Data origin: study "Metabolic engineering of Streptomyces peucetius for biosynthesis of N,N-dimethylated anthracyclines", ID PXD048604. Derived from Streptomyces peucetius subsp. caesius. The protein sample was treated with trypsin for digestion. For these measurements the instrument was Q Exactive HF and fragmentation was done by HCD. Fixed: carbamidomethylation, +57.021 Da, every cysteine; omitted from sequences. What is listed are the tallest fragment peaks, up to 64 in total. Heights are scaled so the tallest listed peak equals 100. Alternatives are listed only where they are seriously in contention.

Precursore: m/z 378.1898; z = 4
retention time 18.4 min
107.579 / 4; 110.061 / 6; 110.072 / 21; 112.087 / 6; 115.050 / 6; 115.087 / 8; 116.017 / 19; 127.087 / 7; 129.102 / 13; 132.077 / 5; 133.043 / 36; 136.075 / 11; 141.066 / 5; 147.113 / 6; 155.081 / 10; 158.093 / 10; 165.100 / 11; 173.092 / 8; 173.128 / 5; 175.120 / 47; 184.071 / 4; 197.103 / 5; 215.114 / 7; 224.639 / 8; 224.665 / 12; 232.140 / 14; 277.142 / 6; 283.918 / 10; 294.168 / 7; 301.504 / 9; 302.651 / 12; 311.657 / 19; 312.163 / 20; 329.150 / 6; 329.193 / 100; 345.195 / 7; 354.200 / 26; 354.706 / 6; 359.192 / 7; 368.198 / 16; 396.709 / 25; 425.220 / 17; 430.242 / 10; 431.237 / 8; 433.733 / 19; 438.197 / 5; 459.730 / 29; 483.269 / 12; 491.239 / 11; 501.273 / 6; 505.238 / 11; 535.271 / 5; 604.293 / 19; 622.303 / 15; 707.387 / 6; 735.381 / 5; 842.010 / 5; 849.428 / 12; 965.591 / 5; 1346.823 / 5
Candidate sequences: {"HRSPGSIGGCATPGR": "99%"}
Modified residues: only the fixed ones
Calculated mass: 1508.7266 Da
Precursor error: +2.3 ppm
Explained intensity: 65%
Cleavages seen: 11 of 14
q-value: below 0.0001
Source protein: Large ribosomal subunit protein uL3 (rplC, A0ABY6IA71)
Residues: 144-158
Taxon: Streptomyces peucetius
Precursor neutral mass: 1508.730 Da
Residues the ladder does not order: H1-R2, S3-G5
Matched peaks:
110.072  imm(H)
112.087  imm(R-NH3)
115.050  int(GG)
127.087  int(PG-CO)
133.043  imm(C(cam))
155.081  int(PG)
158.093  y1-NH3
165.100  y3^2
173.092  int(AT)
175.120  y1
215.114  y2-NH3
232.140  y2
277.142  b2-NH3
294.168  b2
302.651  b6-H2O^2
311.657  b6^2
312.163  y3-NH3
329.193  y3
359.192  b7-H2O^2
368.198  b7^2
396.709  b8^2
425.220  b9^2
430.242  y4
483.269  y5-H2O
501.273  y5
505.238  b10^2
535.271  b5
604.293  b6-H2O
622.303  b6
735.381  b7
849.428  b9